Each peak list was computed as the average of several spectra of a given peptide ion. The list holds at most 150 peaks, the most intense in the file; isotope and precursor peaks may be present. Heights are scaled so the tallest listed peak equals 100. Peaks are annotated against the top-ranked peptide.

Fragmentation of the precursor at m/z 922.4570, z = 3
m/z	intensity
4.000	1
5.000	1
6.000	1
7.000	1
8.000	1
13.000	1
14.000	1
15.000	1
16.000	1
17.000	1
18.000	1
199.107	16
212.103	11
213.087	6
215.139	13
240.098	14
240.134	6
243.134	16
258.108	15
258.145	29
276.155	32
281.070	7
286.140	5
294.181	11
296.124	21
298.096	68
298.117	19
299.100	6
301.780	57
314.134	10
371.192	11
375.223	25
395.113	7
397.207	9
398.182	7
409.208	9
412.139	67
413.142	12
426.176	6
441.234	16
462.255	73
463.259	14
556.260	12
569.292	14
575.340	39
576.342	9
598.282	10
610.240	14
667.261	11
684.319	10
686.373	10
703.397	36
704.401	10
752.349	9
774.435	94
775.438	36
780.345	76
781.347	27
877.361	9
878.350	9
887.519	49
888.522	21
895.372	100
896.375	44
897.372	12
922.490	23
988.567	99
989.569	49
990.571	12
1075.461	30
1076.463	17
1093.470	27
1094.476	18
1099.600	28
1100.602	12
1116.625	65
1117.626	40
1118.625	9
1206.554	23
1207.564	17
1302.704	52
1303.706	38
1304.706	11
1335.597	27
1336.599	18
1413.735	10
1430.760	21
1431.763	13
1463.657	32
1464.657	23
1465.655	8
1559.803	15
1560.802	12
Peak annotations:
276.155: y2 +EK
375.223: y3 +V
462.255: y4 +S
575.340: y5 +L
703.397: y6 +Q
774.435: y7 +A
887.519: y8 +L
988.567: y9 +T
1116.625: y10 +Q
1302.704: y11 +W
1430.760: y12 +Q
1559.803: y13 +E
298.096: b2 +C[Carbamidomethyl]H
412.139: b3 +N
610.240: b5 +PT
667.261: b6 +G
780.345: b7 +I
895.372: b8 +D
1093.470: b10 +PT
1206.554: b11 +L
1335.597: b12 +E
1463.657: b13 +Q
258.145: y2-H2O
686.373: y6-NH3
1099.600: y10-NH3
1413.735: y12-NH3
395.113: b3-NH3
877.361: b8-H2O
878.350: b8-NH3
1075.461: b10-H2O
752.349: a7
199.107: internal PT
212.103: internal NP
213.087: internal DP
215.139: internal TL
240.098: internal EQ-H2O
243.134: internal LE
258.108: internal EQ
286.140: internal GID
296.124: internal DPT-H2O
314.134: internal DPT
371.192: internal LEQ
441.234: internal PTLE
569.292: internal PTLEQ
299.100: b2 13C
413.142: b3 13C
463.259: y4 13C
576.342: y5 13C
704.401: y6 13C
775.438: y7 13C
781.347: b7 13C
888.522: y8 13C
896.375: b8 13C
897.372: b8 13C2
989.569: y9 13C
990.571: y9 13C2
1076.463: b10-H2O 13C
1094.476: b10 13C
1100.602: y10-NH3 13C
1117.626: y10 13C
1118.625: y10 13C2
1207.564: b11 13C
1303.706: y11 13C
1304.706: y11 13C2
1336.599: b12 13C
1431.763: y12 13C
1464.657: b13 13C
1465.655: b13 13C2
1560.802: y13 13C
Sequence: C[Carbamidomethyl]HNPTGIDPTLEQWQTLAQLSVEK
Confidence in the match: 99%
Monoisotopic mass: 2764.3490 Da
Matched intensity: 91%
Cleavages seen: 19 of 23
Protein match: Aspartate aminotransferase (aspC, P00509)
Residues: 181-204
Order taken from the database: C1-H2, P4-T5, P9-T10, E23-K24

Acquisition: organism=Escherichia coli. Fragmentation method: HCD.